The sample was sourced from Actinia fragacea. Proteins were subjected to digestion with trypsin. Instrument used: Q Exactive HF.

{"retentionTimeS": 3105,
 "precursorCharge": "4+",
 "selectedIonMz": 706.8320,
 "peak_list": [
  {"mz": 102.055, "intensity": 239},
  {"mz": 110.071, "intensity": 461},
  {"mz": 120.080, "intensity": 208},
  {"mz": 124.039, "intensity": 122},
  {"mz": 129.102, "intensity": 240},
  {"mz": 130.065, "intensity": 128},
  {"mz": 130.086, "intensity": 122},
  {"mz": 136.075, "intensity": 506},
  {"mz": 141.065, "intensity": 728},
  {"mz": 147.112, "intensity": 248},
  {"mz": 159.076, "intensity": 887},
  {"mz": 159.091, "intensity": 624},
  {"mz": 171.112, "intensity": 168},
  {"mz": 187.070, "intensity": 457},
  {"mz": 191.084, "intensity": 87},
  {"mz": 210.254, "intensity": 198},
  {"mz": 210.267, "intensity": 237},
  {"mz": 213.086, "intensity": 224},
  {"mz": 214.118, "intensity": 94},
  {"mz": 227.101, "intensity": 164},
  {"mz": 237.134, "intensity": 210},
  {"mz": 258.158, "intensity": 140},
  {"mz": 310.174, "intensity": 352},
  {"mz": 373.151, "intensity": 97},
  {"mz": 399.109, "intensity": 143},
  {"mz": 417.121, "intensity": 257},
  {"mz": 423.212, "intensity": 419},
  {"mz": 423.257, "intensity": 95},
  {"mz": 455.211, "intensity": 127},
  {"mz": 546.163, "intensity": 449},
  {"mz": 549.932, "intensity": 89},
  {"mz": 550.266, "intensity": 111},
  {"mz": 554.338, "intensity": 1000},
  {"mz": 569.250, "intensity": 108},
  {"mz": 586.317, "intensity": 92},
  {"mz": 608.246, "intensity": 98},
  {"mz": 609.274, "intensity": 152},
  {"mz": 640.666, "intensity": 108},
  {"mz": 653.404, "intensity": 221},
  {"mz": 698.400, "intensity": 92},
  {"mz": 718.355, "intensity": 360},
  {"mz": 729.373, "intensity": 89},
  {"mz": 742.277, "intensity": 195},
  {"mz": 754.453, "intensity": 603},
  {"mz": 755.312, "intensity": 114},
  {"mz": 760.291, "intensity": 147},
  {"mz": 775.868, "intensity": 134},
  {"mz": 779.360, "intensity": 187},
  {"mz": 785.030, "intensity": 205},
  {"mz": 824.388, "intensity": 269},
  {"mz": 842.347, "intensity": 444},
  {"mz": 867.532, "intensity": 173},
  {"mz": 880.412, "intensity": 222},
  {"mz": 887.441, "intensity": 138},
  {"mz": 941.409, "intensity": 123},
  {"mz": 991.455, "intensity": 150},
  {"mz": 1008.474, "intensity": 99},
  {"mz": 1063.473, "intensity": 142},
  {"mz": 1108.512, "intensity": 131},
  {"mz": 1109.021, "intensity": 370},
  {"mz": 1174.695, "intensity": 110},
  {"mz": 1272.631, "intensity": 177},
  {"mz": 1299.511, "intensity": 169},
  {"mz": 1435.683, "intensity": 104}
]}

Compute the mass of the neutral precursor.
Result 2823.299 Da; calc: (m/z − 1.00728) × 4.

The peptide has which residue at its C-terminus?
K (lysine).

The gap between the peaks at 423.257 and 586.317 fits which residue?
A residue mass of 163.063, that of tyrosine (Y), matches the observed gap of 163.060.

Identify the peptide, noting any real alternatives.
GEWVHPEIDNPDYSEDKNLYLYK
Match confidence: 0.99

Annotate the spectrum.
immonium E at 102.06; immonium H at 110.07; y1-H2O at 129.10; y1-NH3 at 130.09; immonium Y at 136.08; y1 at 147.11; a2 at 159.08; immonium W at 159.09; b2 at 187.07; y2 at 310.17; b3 at 373.15; int(WVH) at 423.21; y3 at 423.26; int(PEID) at 455.21; y13+++ at 549.93; y13+++ iso1 at 550.27; int(PEIDN) at 569.25; y4 at 586.32; b5 at 609.27; y11++ at 718.36; y12++ at 775.87; y19+++ at 785.03; y13++ at 824.39; b9 at 1063.47; y18++ at 1108.51; y10 at 1272.63; y11 at 1435.68

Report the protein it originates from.
Calreticulin (LOC116307343, A0A6P8J0L6, Actinia tenebrosa), residues 286 to 308.